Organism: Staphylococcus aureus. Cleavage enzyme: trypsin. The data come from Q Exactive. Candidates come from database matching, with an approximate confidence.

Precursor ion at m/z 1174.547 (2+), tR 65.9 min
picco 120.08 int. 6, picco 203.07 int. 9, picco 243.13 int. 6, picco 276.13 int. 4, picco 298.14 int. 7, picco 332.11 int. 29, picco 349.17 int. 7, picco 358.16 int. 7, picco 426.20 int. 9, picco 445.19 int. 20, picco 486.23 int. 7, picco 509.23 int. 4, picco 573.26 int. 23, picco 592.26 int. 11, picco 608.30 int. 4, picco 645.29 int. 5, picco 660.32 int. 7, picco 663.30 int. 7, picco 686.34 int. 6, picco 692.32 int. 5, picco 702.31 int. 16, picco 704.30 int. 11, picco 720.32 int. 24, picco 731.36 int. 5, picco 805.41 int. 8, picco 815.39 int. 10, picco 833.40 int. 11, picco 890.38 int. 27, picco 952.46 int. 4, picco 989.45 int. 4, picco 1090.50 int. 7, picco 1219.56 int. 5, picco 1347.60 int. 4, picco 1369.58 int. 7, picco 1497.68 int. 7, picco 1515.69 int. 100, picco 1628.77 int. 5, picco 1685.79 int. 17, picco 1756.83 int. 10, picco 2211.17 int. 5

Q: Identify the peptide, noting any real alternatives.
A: SDELFAGLPAEQTVWMSHSDK 99%

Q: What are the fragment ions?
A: 1515.69 = y13 | 332.11 = b3 | 890.38 = y7 | 720.32 = b7 | 573.26 = y5 | 445.19 = b4 | 1685.79 = y15 | 702.31 = b7-H2O | 704.30 = y6 | 592.26 = b5 | 833.40 = b8 | 1756.83 = y16 | 815.39 = b8-H2O | 203.07 = b2 | 426.20 = int PAEQ | 805.41 = a8 | 1090.50 = y9 | 486.23 = y4 | 663.30 = b6 | 1497.68 = y13-H2O | 358.16 = int DEL | 349.17 = y3 | 298.14 = int PAE | 243.13 = int EL | 120.08 = imm(F) | 692.32 = a7 | 645.29 = b6-H2O | 1628.77 = y14 | 276.13 = int FAG | 952.46 = y17++ | 989.45 = y8 | 1347.60 = y11

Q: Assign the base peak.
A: The signal at m/z 1515.69 corresponds to y13, namely the last 13 residues (PAEQTVWMSHSDK), charge 1+.

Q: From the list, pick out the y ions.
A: y3, y4, y5, y6, y7, y8, y9, y11, y13, y14, y15, y16 and y17.